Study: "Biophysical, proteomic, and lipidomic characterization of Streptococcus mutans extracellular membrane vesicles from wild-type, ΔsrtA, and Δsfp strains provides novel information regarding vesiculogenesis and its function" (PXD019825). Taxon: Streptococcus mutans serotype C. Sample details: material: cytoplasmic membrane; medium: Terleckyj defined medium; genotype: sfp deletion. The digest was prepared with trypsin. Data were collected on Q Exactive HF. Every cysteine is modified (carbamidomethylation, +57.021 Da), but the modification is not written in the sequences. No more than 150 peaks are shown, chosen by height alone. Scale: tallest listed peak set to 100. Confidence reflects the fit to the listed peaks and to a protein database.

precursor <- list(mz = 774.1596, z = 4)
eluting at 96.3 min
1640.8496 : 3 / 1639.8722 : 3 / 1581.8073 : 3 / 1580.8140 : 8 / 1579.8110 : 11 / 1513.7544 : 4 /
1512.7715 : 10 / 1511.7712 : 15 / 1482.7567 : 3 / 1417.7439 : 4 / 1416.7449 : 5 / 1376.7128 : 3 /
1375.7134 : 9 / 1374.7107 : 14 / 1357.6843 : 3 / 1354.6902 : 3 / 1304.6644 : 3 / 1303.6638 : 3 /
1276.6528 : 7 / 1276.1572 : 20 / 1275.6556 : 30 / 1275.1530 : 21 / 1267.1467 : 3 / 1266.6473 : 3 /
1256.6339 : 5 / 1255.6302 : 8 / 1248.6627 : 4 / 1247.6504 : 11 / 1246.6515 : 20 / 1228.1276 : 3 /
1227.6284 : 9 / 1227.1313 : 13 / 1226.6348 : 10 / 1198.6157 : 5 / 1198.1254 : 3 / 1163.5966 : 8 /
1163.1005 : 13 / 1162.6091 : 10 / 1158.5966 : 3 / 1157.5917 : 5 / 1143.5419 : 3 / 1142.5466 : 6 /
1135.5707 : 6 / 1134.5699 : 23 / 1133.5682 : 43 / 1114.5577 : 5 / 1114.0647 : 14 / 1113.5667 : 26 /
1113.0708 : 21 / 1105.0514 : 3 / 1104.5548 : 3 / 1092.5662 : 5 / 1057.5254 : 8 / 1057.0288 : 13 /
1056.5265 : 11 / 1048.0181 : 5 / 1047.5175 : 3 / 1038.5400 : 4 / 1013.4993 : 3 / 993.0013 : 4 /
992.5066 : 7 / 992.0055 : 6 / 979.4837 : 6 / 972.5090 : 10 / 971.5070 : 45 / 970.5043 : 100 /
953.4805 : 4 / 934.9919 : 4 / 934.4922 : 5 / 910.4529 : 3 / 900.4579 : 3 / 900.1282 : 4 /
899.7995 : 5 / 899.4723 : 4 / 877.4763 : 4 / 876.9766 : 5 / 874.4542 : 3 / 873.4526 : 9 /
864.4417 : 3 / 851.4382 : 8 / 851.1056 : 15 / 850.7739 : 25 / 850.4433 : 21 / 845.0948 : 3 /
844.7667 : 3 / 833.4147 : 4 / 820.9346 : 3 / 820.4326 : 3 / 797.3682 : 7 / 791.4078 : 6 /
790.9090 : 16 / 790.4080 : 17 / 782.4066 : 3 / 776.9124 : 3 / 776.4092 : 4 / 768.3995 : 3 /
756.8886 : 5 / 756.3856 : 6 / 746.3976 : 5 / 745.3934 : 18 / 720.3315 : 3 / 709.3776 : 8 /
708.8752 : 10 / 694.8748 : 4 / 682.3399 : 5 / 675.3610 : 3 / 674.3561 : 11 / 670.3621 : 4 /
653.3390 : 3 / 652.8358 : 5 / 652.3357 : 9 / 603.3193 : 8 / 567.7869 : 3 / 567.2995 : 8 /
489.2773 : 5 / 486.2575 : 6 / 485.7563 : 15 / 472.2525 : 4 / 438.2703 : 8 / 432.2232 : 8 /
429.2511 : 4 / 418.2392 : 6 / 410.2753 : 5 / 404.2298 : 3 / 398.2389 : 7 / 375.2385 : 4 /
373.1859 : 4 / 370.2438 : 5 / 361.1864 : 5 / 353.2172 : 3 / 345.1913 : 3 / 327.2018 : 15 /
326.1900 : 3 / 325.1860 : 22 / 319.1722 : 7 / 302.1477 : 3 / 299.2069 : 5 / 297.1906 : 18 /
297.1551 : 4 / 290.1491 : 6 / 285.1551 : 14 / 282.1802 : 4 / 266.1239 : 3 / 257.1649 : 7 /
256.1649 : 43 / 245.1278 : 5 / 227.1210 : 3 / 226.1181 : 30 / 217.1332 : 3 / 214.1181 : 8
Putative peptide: AAIAAFPGAVLEDDIKHQIYPQAANAVGSR - confident
Molecular formula: C138H217N39O42; Calculated monoisotopic mass: 3092.6043 Da; Cleavages seen: 25 of 29; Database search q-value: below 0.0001; Species: Streptococcus mutans; Measured neutral mass: 3092.609 Da
Interpreted peaks: internal FP-CO at 217.1332, internal PQ at 226.1181, internal PQ isotope at 227.1210, internal FP at 245.1278, b3+ at 256.1649, internal HQ at 266.1239, internal NAV at 285.1551, internal AAF at 290.1491, internal PQA at 297.1551, a4+ at 299.2069, y3-NH3+ at 302.1477, y3+ at 319.1722, internal PGAV at 325.1860, internal PGAV isotope at 326.1900, b4+ at 327.2018, a5+ at 370.2438, internal AFPG at 373.1859, b5+ at 398.2389, y4+ at 418.2392, internal PGAVL at 438.2703, y5-NH3+ at 472.2525, y10++ at 485.7563, y10++ isotope at 486.2575, y5+ at 489.2773, y6+ at 603.3193, y7+ at 674.3561, y7+ isotope at 675.3610, y8+ at 745.3934, y8+ isotope at 746.3976, y14++ at 756.3856, y14++ isotope at 756.8886, y15++ at 820.4326, y15++ isotope at 820.9346, y24+++ at 850.4433, y24+++ isotope at 850.7739, y24+++ 2nd isotope at 851.1056, y24+++ 3rd isotope at 851.4382, y9+ at 873.4526, y9+ isotope at 874.4542, y16++ at 876.9766, y16++ isotope at 877.4763, y17++ at 934.4922, y17++ isotope at 934.9919, y10-NH3+ at 953.4805, y10+ at 970.5043, y10+ isotope at 971.5070, y10+ 2nd isotope at 972.5090, y18++ at 992.0055, y18++ isotope at 992.5066, y18++ 2nd isotope at 993.0013, y19-H2O++ at 1047.5175, y19-NH3++ at 1048.0181, y19++ at 1056.5265, y19++ isotope at 1057.0288, y19++ 2nd isotope at 1057.5254, y20-NH3++ at 1104.5548, y20-NH3++ isotope at 1105.0514, y20++ at 1113.0708, y20++ isotope at 1113.5667, y20++ 2nd isotope at 1114.0647, y20++ 3rd isotope at 1114.5577, y11+ at 1133.5682, y11+ isotope at 1134.5699, y11+ 2nd isotope at 1135.5707, y21++ at 1162.6091, y22++ at 1198.1254, b13+ at 1226.6348, b13+ isotope at 1227.6284, y12+ at 1246.6515, y12+ isotope at 1247.6504, y12+ 2nd isotope at 1248.6627, y24-NH3++ at 1266.6473, y24-NH3++ isotope at 1267.1467, y24++ at 1275.1530, y24++ isotope at 1275.6556, y24++ 2nd isotope at 1276.1572, y24++ 3rd isotope at 1276.6528, y13-NH3+ at 1357.6843, y13+ at 1374.7107, y13+ isotope at 1375.7134, y13+ 2nd isotope at 1376.7128, b28++ at 1416.7449, y14+ at 1511.7712, y14+ isotope at 1512.7715, y15+ at 1639.8722